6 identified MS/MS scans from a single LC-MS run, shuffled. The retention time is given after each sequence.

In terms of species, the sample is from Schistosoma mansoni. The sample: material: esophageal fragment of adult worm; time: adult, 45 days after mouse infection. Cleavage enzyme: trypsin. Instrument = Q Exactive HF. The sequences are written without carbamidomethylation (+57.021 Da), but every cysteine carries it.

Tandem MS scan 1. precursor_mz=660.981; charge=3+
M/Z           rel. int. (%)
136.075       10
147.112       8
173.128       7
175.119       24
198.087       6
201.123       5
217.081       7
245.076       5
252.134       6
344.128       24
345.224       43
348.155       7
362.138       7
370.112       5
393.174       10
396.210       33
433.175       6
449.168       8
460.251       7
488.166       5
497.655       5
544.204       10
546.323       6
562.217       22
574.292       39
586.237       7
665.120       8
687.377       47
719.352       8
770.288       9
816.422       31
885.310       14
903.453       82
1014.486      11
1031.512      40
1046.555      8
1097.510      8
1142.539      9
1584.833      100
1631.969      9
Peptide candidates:
- [Acetyl]-ATM[Oxidation]AEFIQQSEINDGIR (high, 99%)
Fragment matches: 903.453 (y8), 687.377 (y6), 345.224 (y3), 1031.512 (y9), 574.292 (y5), 816.422 (y7), 344.128 (b3-18), 175.119 (y1), 562.217 (b5), 1014.486 (y9-17), 544.204 (b5-18), 1142.539 (y10-17), 449.168 (internal TM[Oxidation]AE), 362.138 (b3), 460.251 (y4), 348.155 (internal AEF), 217.081 (internal SE), 433.175 (b4)
Elution time: 65.7 minutes

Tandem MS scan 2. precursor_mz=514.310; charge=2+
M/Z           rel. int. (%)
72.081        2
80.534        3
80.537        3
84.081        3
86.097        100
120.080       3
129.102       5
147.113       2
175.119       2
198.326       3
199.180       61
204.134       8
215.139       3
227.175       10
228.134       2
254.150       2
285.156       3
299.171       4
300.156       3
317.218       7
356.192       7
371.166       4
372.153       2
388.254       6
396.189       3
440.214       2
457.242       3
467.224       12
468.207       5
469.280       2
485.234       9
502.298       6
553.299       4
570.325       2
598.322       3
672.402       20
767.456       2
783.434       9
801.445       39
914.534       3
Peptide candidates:
- LIEGINAIGK (high, 99%)
Fragment matches: 86.097 (L/I immonium), 199.180 (a2), 801.445 (y8), 672.402 (y7), 227.175 (b2), 783.434 (y8-18), 204.134 (y2), 317.218 (y3), 356.192 (internal GINA), 388.254 (y4), 502.298 (y5), 129.102 (y1-18), 299.171 (internal INA), 84.081 (K-17 immonium), 300.156 (internal IEG), 285.156 (internal GIN), 914.534 (y9), 147.113 (y1), 228.134 (internal IN)
Elution time: 45.3 minutes

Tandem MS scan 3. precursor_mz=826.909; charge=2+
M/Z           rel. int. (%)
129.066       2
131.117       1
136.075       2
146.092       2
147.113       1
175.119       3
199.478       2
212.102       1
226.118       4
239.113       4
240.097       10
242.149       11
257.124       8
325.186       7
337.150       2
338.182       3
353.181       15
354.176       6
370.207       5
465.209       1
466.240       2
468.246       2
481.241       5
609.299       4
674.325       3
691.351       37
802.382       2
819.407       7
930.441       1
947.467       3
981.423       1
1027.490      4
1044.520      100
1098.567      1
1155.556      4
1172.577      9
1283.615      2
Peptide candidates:
- [Gln->pyro-Glu]-QQIQQPQQPQQYR (high, 99%)
Fragment matches: 1044.520 (y8), 691.351 (y5), 353.181 (b3), 242.149 (internal QI), 240.097 (b2), 1172.577 (y9), 257.124 (internal QQ), 325.186 (a3), 819.407 (y6), 354.176 (internal QQP), 481.241 (b4), 370.207 (internal QIQ), 1027.490 (y8-17), 609.299 (b5), 1155.556 (y9-17), 226.118 (internal QP), 175.119 (y1), 674.325 (y5-17), 338.182 (y2), 947.467 (y7), 802.382 (y6-17), 1283.615 (y10-17), 466.240 (y3), 136.075 (Y immonium), 212.102 (a2), 930.441 (y7-17)
Elution time: 39.9 minutes

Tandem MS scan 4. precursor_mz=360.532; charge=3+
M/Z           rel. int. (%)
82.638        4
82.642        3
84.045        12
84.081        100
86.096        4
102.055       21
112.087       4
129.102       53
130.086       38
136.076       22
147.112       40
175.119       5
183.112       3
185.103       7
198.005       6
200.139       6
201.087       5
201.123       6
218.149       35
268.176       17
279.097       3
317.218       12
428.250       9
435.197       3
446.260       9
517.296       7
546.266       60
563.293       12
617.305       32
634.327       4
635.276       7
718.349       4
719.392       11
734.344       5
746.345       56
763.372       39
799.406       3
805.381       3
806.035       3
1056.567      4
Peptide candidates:
- KRYDAEVAK (high, 99%)
Fragment matches: 84.081 (K-17 immonium), 546.266 (b4-17), 746.345 (b6-17), 129.102 (y1-18), 147.112 (y1), 763.372 (b6), 130.086 (y1-17), 218.149 (y2), 617.305 (b5-17), 136.076 (Y immonium), 102.055 (E immonium), 268.176 (b2-17), 563.293 (b4), 84.045 (E-18 immonium), 317.218 (y3), 428.250 (y4-18), 446.260 (y4), 517.296 (y5), 200.139 (y2-18), 201.123 (y2-17), 201.087 (internal AE), 112.087 (R-17 immonium), 634.327 (b5), 435.197 (internal RYD), 279.097 (internal YD)
Elution time: 19.1 minutes

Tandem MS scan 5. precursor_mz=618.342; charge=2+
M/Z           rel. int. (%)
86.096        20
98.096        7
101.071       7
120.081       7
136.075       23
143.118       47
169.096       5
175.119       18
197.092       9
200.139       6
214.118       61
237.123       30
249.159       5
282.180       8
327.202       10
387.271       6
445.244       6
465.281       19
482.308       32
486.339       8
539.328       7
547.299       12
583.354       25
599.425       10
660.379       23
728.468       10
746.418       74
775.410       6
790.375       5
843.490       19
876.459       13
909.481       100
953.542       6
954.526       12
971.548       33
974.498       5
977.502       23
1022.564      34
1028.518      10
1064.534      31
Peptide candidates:
- VNIYYTPPIR (high, 99%)
Fragment matches: 909.481 (y7), 746.418 (y6), 214.118 (b2), 1022.564 (y8), 482.308 (y4), 583.354 (y5), 136.075 (Y immonium), 86.096 (L/I immonium), 465.281 (y4-17), 175.119 (y1), 327.202 (b3), 197.092 (b2-17)
Elution time: 50.3 minutes

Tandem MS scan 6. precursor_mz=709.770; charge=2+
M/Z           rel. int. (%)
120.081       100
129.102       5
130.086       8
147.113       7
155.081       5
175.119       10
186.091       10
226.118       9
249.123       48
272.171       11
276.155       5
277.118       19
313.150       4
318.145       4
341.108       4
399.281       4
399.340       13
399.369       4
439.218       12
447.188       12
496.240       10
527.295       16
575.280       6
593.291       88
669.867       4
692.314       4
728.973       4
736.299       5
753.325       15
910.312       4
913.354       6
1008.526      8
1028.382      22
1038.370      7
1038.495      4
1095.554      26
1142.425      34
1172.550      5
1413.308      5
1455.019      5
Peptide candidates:
- FENDCCPGYEK (high, 99%)
Fragment matches: 120.081 (F immonium), 593.291 (y5), 249.123 (a2), 1142.425 (y9), 1028.382 (y8), 277.118 (b2), 753.325 (y6), 447.188 (internal PGYE), 439.218 (y3), 496.240 (y4), 130.086 (y1-17), 147.113 (y1), 913.354 (y7), 575.280 (y5-18), 129.102 (y1-18), 276.155 (y2), 736.299 (y6-17), 155.081 (internal PG), 318.145 (internal PGY)
Elution time: 28.4 minutes